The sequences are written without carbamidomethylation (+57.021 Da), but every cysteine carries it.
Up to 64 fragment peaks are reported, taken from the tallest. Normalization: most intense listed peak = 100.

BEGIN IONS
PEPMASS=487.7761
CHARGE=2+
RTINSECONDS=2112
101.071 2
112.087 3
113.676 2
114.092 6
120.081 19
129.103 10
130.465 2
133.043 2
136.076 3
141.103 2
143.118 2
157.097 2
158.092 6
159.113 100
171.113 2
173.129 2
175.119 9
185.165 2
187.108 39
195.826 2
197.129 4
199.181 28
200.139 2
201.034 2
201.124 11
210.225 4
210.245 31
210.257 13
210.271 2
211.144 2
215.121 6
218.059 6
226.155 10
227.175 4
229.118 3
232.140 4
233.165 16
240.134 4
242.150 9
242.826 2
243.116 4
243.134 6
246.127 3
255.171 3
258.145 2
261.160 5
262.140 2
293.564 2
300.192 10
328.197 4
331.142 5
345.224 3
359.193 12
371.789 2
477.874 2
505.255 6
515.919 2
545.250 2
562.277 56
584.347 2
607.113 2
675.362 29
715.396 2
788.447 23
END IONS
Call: SVLIGCLGR
Estimated confidence: 99%
PTMs: only the fixed ones | Formula: C41H75N13O12S | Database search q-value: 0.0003 | Neutral mass: 973.538 Da
Fragment matches: 175.119 [y_1] | 232.140 [y_2] | 345.224 [y_3] | 505.255 [y_4] | 562.277 [y_5] | 675.362 [y_6] | 788.447 [y_7] | 187.108 [b_2] | 300.192 [b_3] | 158.092 [y_1-NH3] | 328.197 [y_3-NH3] | 545.250 [y_5-NH3] | 159.113 [a_2] | 143.118 [IG-CO internal] | 171.113 [IG internal] | 199.181 [LI-CO internal] | 218.059 [GC internal] | 227.175 [LI internal] | 331.142 [IGC internal] | 112.087 [imm(R-NH3)] | 133.043 [imm(C(cam))]

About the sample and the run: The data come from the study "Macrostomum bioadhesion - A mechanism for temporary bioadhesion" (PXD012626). The sample was sourced from Macrostomum lignano. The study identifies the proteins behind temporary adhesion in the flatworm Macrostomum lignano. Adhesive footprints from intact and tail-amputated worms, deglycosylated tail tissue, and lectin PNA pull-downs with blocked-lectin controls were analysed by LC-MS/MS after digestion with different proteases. Sample details: strain: DV1. Digestion protease: trypsin. How were the spectra acquired? On Q Exactive, using HCD.